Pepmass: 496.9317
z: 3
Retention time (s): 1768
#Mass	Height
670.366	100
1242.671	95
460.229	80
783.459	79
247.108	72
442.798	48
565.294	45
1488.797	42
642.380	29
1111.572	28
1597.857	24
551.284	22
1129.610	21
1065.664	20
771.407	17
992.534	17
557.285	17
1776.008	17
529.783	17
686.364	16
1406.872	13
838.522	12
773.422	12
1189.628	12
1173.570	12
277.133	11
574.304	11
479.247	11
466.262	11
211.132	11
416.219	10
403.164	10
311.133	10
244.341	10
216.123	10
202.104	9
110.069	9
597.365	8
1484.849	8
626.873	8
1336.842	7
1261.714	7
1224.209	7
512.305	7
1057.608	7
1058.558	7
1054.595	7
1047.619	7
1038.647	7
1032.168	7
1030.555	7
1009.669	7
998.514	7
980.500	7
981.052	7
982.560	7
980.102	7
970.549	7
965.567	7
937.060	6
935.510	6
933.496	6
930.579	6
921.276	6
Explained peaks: 247.108 [y2 +PM], 460.229 [b4], 557.285 [b5 +P], 670.366 [b6 +L], 783.459 [b7 +L], 1058.558 [b9 +M[Oxidation]Q], 529.783 [b9++], 1129.610 [b10 +A], 565.294 [b10++], 1242.671 [b11 +L], 1111.572 [b10-H2O], 642.380 [a6], 1030.555 [a9]
Shortlist:
1) RMATPLLM[Oxidation]QALPM [0.99]
Mods: oxidation on M8
Formula: C64H113N17O17S3
Theoretical neutral mass: 1487.7662 Da
Error: +4.7 ppm
Intensity explained: 51%
Cleavages seen: 7 of 12
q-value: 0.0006
Measured neutral mass: 1487.773 Da
Stretches of unproven order: R1-T4, M8-Q9, P12-M13

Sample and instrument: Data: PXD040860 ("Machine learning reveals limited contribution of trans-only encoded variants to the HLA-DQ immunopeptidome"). The sample material stems from Homo sapiens. Sample details: run type: fraction series; strain: IHW09023; material: HLA-homozygous B lymphoblastoid cells; medium: RPMI with 15% fetal bovine serum and sodium pyruvate; extract: HLA-DQ-bound peptides (SPVL3 antibody affinity eluate); fraction: RP-HPLC fraction 26. Digestion: none; peptides measured without protease treatment. Instrument of acquisition: TripleTOF 5600.